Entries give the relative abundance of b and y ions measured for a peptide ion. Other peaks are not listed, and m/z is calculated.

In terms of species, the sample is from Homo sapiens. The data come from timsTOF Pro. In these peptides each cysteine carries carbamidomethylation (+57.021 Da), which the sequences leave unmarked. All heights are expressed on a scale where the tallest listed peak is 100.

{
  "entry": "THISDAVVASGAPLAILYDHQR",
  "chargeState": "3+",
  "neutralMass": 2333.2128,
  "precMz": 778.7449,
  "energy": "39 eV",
  "msms": [[239.114, 50.5, "b2"], [352.198, 45.3, "b3"], [412.219, 30.5, "b8++"], [416.209, 52.1, "y6++"], [439.230, 39.5, "b4"], [440.236, 41.6, "y3"], [447.738, 6.8, "b9++"], [508.270, 41.6, "y8++"], [554.257, 35.3, "b5"], [555.263, 56.3, "y4"], [555.283, 46.3, "b12++"], [613.338, 100.0, "y10++"], [625.294, 33.7, "b6"], [660.351, 33.7, "b14++"], [718.327, 63.7, "y5"], [724.362, 44.2, "b7"], [756.402, 31.6, "y14++"], [805.936, 74.2, "y15++"], [823.431, 34.2, "b8"], [831.411, 46.9, "y6"], [855.470, 40.0, "y16++"], [894.468, 27.4, "b9"], [944.495, 61.0, "y7"], [1015.532, 33.7, "y8"], [1016.529, 35.8, "b20++"], [1038.521, 26.3, "b11"], [1109.559, 34.7, "b12"], [1128.616, 63.7, "y9"], [1225.669, 29.5, "y10"], [1319.695, 27.9, "b14"], [1353.727, 38.9, "y12"]]
}

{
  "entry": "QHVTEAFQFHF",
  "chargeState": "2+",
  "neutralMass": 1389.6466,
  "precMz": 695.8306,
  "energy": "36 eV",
  "msms": [[303.145, 47.9, "y2"], [365.193, 65.3, "b3"], [450.214, 100.0, "y3"], [578.272, 48.6, "y4"], [666.321, 72.2, "b6"], [725.341, 43.1, "y5"], [796.378, 79.9, "y6"], [1026.468, 22.9, "y8"], [1125.536, 63.2, "y9"]]
}

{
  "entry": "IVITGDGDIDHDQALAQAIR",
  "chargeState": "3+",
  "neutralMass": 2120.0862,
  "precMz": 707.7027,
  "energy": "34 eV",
  "msms": [[213.160, 43.1, "b2"], [288.203, 63.8, "y2"], [427.292, 44.7, "b4"], [487.299, 28.7, "y4"], [558.336, 26.1, "y5"], [561.804, 39.9, "y10++"], [671.420, 43.6, "y6"], [675.860, 58.5, "y12++"], [733.373, 47.3, "y13++"], [742.457, 40.4, "y7"], [761.884, 30.3, "y14++"], [819.398, 51.6, "y15++"], [847.908, 75.0, "y16++"], [870.516, 40.4, "y8"], [898.432, 63.3, "y17++"], [954.974, 100.0, "y18++"], [985.543, 21.3, "y9"], [1004.508, 33.0, "y19++"], [1122.601, 30.3, "y10"], [1237.628, 26.1, "y11"]]
}

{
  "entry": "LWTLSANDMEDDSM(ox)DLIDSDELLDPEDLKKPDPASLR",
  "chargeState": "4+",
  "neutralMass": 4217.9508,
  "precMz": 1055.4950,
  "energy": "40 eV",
  "msms": [[446.272, 100.0, "y4"], [514.302, 50.0, "b4"], [543.325, 72.4, "y5"], [658.352, 46.0, "y6"], [733.404, 58.5, "y13++"], [786.414, 34.9, "b7"], [790.918, 36.8, "y14++"], [847.460, 61.2, "y15++"], [883.500, 46.0, "y8"], [1026.036, 65.8, "y18++"], [1032.482, 34.2, "b9"], [1127.066, 24.3, "y20++"], [1161.525, 27.0, "b10"], [1183.608, 41.5, "y21++"], [1297.663, 5.9, "y23++"], [1529.724, 5.9, "y27++"]]
}

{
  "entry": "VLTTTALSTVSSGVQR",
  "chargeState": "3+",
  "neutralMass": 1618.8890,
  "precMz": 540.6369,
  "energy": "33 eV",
  "msms": [[303.178, 76.6, "y2"], [459.267, 94.4, "y4"], [546.299, 58.0, "y5"], [587.340, 41.1, "b6"], [633.331, 100.0, "y6"], [732.400, 64.5, "y7"], [787.456, 44.8, "b8"], [833.448, 25.2, "y8"], [920.480, 39.3, "y9"], [1033.564, 51.4, "y10"], [1104.601, 23.4, "y11"]]
}

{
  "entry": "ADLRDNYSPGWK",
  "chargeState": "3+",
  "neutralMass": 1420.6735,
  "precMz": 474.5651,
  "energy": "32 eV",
  "msms": [[333.192, 100.0, "y2"], [487.266, 84.8, "y4"], [571.283, 72.3, "b5"], [574.298, 53.6, "y5"], [685.326, 54.4, "b6"], [848.390, 55.4, "b7"], [1089.496, 21.4, "b10"]]
}